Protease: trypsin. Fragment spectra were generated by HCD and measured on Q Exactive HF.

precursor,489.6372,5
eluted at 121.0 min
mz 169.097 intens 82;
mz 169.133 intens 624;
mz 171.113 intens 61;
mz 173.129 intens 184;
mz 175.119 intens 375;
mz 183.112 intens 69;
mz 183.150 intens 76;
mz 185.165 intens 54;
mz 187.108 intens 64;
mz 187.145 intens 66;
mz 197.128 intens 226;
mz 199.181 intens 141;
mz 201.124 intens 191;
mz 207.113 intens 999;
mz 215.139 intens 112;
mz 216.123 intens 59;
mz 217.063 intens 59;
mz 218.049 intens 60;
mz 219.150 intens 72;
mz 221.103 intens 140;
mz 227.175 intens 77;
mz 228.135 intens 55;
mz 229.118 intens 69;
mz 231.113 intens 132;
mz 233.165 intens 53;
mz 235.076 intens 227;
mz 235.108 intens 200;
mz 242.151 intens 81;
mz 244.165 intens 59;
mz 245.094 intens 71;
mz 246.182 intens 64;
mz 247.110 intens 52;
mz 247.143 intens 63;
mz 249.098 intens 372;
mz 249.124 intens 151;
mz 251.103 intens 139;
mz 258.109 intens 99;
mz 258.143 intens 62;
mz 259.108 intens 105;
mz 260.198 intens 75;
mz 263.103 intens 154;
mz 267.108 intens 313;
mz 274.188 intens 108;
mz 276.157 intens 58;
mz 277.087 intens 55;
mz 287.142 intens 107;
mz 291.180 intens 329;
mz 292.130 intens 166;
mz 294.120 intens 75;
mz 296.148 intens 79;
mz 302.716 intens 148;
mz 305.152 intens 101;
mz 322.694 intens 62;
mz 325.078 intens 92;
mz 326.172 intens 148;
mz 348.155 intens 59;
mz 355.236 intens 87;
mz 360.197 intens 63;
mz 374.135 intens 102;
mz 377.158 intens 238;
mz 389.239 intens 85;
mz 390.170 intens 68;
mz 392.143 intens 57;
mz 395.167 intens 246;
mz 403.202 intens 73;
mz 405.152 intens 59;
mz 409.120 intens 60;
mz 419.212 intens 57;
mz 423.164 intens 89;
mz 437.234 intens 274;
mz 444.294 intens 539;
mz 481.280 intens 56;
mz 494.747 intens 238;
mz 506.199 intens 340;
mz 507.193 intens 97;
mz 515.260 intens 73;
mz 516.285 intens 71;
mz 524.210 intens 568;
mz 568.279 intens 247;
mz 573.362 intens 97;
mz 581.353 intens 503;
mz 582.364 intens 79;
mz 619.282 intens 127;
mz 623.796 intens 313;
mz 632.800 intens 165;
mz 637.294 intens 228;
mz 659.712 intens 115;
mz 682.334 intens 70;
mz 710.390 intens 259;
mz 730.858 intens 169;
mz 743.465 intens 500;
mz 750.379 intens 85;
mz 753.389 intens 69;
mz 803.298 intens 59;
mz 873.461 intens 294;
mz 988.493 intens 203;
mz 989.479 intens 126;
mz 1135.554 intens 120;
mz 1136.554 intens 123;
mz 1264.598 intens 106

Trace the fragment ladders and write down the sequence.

The precursor at m/z 489.6372, charge 5+, has a neutral mass of 2443.150 Da.

The y series goes from the C-terminus, and its starting value is water plus a proton (19.018):
y1 175.119: +156.101 = R
y2 274.188: +99.069 = V
y4 444.294: +170.106 = perhaps A + V, or G + L/I (order unknown)
y5 581.353: +137.059 = H
y6 710.390: +129.037 = E
y7 873.461: +163.071 = Y
y8 988.493: +115.032 = D
y9 1135.554: +147.061 = F
y10 1264.598: +129.044 = E
From the last y ion up to MH+: 1179.56 = residues left unassigned

b ions, from the N-terminus, starting at a proton (1.007):
b2 267.108: +266.101 = perhaps E + H (order unknown)
b3 395.167: +128.059 = Q
b4 524.210: +129.043 = E
b5 637.294: +113.084 = L/I
b6 750.379: +113.085 = L/I

Joining the ladders at b 750.379 and y 1264.598: 430.19 = residues left unassigned

So far the sequence reads (266.101 Da)QELL(430.19 Da)EFDYEH(170.106 Da)VR, with masses in place of the unread parts. L is written for L/I.

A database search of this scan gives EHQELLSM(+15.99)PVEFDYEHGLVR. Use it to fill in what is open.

The gap of 266.101 is EH, calculated 266.102.
The gap of 430.19 is SM(+15.99)PV, calculated 430.189.
The gap of 170.106 is GL, calculated 170.106.
Its calculated mass is 2443.148 Da, and the precursor gives 2443.150.

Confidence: 99%
Explained peaks: {"internal PV-CO": 169.133, "internal GL": 171.113, "internal LS-CO": 173.129, "y(1)+": 175.119, "internal LS-H2O": 183.112, "internal PV": 197.128, "internal LL-CO": 199.181, "internal LS": 201.124, "internal SM(+15.99)-H2O": 217.063, "internal LL": 227.175, "internal VE": 229.118, "internal SM(+15.99)": 235.076, "internal FD-CO": 235.108, "internal M(+15.99)P": 245.094, "b(2)-H2O+": 249.098, "internal QE": 258.109, "internal FD": 263.103, "b(2)+": 267.108, "y(2)+": 274.188, "y(5)++": 291.180, "internal PVE": 326.172, "internal EFD-H2O": 374.135, "b(3)-H2O+": 377.158, "internal EFD": 392.143, "b(3)+": 395.167, "b(7)++": 419.212, "y(7)++": 437.234, "y(4)+": 444.294, "y(8)++": 494.747, "b(4)-H2O+": 506.199, "b(4)+": 524.210, "y(9)++": 568.279, "y(5)+": 581.353, "b(5)-H2O+": 619.282, "y(10)-H2O++": 623.796, "y(10)++": 632.800, "b(5)+": 637.294, "y(11)++": 682.334, "y(6)+": 710.390, "y(12)++": 730.858, "b(6)+": 750.379, "y(7)+": 873.461, "y(8)+": 988.493, "y(9)+": 1135.554, "y(9)+ iso1": 1136.554, "y(10)+": 1264.598}